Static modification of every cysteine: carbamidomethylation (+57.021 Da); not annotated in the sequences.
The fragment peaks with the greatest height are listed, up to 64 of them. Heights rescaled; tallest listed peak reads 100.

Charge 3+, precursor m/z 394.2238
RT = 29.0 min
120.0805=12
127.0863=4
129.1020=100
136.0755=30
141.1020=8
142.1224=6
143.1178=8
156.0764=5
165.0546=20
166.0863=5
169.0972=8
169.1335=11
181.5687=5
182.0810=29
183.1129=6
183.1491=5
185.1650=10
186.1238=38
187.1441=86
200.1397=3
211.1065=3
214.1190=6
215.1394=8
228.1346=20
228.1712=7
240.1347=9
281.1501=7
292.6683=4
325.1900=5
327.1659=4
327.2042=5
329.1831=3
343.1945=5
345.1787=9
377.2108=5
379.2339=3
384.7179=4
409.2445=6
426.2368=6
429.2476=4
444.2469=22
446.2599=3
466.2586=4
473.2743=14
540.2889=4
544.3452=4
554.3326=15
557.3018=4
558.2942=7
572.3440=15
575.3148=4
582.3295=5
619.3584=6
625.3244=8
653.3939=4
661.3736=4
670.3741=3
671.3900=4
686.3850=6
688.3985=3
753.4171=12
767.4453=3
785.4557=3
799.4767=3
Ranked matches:
  TLNVKSEKVY	0.99
PTMs: none; Theoretical neutral mass: 1179.6499 Da; Precursor error: -0.3 ppm; Intensity explained: 37%; Bond coverage: 7 of 9; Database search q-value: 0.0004; From protein: Flotillin-1 (FLOT1, O75955); Position in protein: 47-56; Taxon: Homo sapiens
Matched peaks: 187.1441 -> a2, 136.0755 -> immonium Y, 182.0810 -> y1, 444.2469 -> int VKSE, 473.2743 -> int KSEK, 753.4171 -> y6, 345.1787 -> int KSE, 215.1394 -> b2, 625.3244 -> y5, 281.1501 -> y2, 409.2445 -> y3, 377.2108 -> y6++, 327.2042 -> int LNV, 429.2476 -> int NVKS, 327.1659 -> int KSE-H2O, 329.1831 -> b3

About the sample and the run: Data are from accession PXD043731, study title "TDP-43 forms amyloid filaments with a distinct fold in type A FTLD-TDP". The analysed material came from Homo sapiens. Sarkosyl-insoluble, pronase-treated TDP-43 filaments dissolved in HFIP, reduced, alkylated, chymotrypsin-digested, STAGE-tip fractionated; nanoLC C18 (HSS T3) on Orbitrap Eclipse, DDA HCD MS2. The proteins had been digested by chymotrypsin. Spectra from Orbitrap Eclipse, fragmentation method HCD.